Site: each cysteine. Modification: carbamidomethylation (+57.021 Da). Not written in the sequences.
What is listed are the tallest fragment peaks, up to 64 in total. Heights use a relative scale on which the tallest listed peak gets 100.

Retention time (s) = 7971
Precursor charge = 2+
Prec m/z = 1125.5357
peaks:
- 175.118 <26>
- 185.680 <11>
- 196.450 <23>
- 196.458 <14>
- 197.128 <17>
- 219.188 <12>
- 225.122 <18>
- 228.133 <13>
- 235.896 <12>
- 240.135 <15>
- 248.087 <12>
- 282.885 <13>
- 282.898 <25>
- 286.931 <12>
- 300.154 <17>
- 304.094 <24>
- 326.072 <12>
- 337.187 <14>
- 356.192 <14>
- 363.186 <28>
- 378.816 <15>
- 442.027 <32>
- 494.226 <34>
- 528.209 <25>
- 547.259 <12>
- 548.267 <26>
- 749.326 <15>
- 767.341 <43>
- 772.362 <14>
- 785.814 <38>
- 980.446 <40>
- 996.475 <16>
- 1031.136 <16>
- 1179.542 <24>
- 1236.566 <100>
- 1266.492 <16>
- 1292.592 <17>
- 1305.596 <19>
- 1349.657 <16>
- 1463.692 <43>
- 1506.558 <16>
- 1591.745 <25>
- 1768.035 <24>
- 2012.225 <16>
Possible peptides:
* EIGMDLQNLGAQNVCLMTDK: very high
Modifications: only the fixed ones
Molecular formula: C92H156N26O33S3
Mass error: +3.5 ppm
Explained intensity: 51%
Backbone bonds with an ion: 10 of 19
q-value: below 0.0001
Observed mass: 2249.057 Da
Order not fixed by the main ion series: E1-G3, M4-L6, A11-Q12, N13-V14, C15-L16, T18-K20
Annotation: {"b2-H2O": 225.122, "internal-NL": 228.133, "b3": 300.154, "internal-GMD": 304.094, "internal-LQN": 356.192, "y3": 363.186, "y4": 494.226, "b5-H2O": 528.209, "y6-H2O": 749.326, "y6": 767.341, "y8": 980.446, "b9-H2O": 996.475, "y10": 1179.542, "y11": 1236.566, "y12": 1349.657, "y13": 1463.692, "y14": 1591.745}

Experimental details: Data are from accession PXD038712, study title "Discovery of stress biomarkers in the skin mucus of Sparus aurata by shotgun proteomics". The sample originates from Sparus aurata. The sample was digested using trypsin. Analysis was carried out on Q Exactive.